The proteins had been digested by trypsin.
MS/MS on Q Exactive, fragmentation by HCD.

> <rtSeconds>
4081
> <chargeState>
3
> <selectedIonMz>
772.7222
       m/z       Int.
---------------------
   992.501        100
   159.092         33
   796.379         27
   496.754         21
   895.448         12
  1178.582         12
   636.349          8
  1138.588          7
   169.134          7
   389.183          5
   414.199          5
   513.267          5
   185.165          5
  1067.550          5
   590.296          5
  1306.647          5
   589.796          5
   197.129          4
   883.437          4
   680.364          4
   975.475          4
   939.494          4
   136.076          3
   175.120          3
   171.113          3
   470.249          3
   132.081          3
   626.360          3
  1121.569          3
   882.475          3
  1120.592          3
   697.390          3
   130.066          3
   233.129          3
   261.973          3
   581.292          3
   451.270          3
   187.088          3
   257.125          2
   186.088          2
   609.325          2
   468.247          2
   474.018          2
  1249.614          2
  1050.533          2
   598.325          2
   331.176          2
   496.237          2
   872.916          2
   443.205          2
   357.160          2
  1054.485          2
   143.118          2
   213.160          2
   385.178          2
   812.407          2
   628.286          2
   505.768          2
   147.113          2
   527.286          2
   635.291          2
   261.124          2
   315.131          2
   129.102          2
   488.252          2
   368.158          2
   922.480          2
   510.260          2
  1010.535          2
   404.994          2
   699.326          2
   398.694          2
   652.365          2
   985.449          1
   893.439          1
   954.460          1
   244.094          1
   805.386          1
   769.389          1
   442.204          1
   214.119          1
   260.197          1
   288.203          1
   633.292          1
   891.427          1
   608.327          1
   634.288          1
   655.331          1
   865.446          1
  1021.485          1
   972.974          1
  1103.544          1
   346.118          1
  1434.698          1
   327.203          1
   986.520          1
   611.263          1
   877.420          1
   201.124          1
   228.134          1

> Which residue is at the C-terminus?
Arginine, R.

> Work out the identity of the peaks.
* 175.120 = y1
* 288.203 = y2
* 451.270 = y3
* 636.349 = y5
* 796.379 = y6
* 398.694 = y6^2
* 895.448 = y7
* 992.501 = y8
* 496.754 = y8^2
* 1178.582 = y9
* 589.796 = y9^2
* 1249.614 = y10
* 1306.647 = y11
* 1434.698 = y13
* 171.113 = b2
* 414.199 = b4
* 513.267 = b5
* 697.390 = b7
* 882.475 = b9
* 939.494 = b10
* 1010.535 = b11
* 1067.550 = b12
* 1138.588 = b13
* 975.475 = y8-NH3
* 496.237 = b5-NH3
* 609.325 = b6-NH3
* 680.364 = b7-NH3
* 865.446 = b9-NH3
* 1050.533 = b12-NH3
* 1121.569 = b13-NH3
* 143.118 = a2
* 169.134 = PV-CO internal
* 185.165 = VL-CO internal
* 186.088 = GQ internal
* 197.129 = PV internal
* 213.160 = VL internal
* 214.119 = NV internal
* 244.094 = EN internal
* 257.125 = AGQ internal
* 315.131 = AEN internal
* 327.203 = NVL internal
* 346.118 = C[Carbamidomethyl]GQ internal
* 357.160 = PVC[Carbamidomethyl] internal
* 136.076 = immonium Y
* 159.092 = immonium W
* 590.296 = y9^2 isotope

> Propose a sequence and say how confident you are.
VAENVLAGQGAGAWPVC[Carbamidomethyl]GQYLR
Certainty: high
Competing matches: none in contention

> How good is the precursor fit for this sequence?
The theoretical value, m/z 772.7233, yields a relative error of -1.4 ppm.